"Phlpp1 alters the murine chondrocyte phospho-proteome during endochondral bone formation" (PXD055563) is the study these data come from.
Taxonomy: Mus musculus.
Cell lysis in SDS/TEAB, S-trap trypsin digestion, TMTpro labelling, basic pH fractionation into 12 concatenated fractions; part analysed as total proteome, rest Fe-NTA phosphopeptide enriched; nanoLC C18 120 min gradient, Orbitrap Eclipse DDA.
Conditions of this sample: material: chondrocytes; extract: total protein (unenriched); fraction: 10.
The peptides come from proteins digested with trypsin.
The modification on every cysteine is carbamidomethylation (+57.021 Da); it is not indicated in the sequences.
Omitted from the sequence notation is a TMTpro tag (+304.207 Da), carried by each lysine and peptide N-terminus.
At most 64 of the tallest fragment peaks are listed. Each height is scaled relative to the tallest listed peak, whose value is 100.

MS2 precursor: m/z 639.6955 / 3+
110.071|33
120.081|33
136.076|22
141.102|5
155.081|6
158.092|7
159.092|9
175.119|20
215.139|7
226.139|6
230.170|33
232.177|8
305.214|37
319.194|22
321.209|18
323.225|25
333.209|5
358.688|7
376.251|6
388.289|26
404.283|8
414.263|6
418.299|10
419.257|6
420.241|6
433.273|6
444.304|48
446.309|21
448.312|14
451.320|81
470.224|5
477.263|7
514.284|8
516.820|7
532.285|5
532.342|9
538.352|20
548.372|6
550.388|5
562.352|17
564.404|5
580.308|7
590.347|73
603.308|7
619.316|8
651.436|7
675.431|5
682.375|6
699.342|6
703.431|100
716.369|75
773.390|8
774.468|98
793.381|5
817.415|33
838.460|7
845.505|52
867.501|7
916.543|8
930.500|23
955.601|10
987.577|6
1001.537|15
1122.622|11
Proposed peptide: DGLLAAAALTPSAQGTR 99%
Modified residues: only the fixed ones | Formula: C76[13C]7H142N22[15N]2O27 | Error: -0.3 ppm | Share of listed intensity explained: 51% | Bond coverage: 13 of 16 | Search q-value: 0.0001 | Neutral mass: 1916.065 Da | Order not shown by the fragments: A13-T16
Fragment annotation:
110.071|33 "?"
120.081|33 "?"
136.076|22 "?"
141.102|5 "?"
155.081|6 "?"
158.092|7 "y1-NH3"
159.092|9 "?"
175.119|20 "y1"
215.139|7 "int(LT)"
226.139|6 "?"
230.170|33 "?"
232.177|8 "?"
305.214|37 "intact tag"
319.194|22 "?"
321.209|18 "?"
323.225|25 "?"
333.209|5 "?"
358.688|7 "y7^2"
376.251|6 "?"
388.289|26 "?"
404.283|8 "?"
414.263|6 "?"
418.299|10 "?"
419.257|6 "?"
420.241|6 "b1"
433.273|6 "?"
444.304|48 "?"
446.309|21 "?"
448.312|14 "?"
451.320|81 "?"
470.224|5 "?"
477.263|7 "b2"
514.284|8 "?"
516.820|7 "?"
532.285|5 "y5"
532.342|9 "?"
538.352|20 "?"
548.372|6 "?"
550.388|5 "?"
562.352|17 "a3"
564.404|5 "?"
580.308|7 "?"
590.347|73 "b3"
603.308|7 "?"
619.316|8 "y6"
651.436|7 "?"
675.431|5 "a4"
682.375|6 "?"
699.342|6 "y7-NH3"
703.431|100 "b4"
716.369|75 "y7"
773.390|8 "?"
774.468|98 "b5"
793.381|5 "?"
817.415|33 "y8"
838.460|7 "?"
845.505|52 "b6"
867.501|7 "?"
916.543|8 "b7"
930.500|23 "y9"
955.601|10 "?"
987.577|6 "b8"
1001.537|15 "y10"
1122.622|11 "?"